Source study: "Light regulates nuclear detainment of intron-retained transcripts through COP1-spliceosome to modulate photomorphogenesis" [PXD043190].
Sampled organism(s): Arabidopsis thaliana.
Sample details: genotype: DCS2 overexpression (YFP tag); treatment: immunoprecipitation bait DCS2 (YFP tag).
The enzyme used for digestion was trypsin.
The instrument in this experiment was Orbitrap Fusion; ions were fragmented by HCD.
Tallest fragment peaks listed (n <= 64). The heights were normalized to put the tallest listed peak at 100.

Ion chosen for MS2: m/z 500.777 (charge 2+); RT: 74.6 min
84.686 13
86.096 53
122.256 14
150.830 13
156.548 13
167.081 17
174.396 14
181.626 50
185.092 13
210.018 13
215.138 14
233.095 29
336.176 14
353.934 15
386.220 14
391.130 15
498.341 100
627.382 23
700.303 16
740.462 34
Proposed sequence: EMLEPLLR
How sure: good
Theoretical neutral mass: 999.5423 Da; Precursor neutral mass: 999.539 Da
Fragment ions: 498.341 (y4), 627.382 (y5), 740.462 (y6), 233.095 (a2), 86.096 (imm(L/I))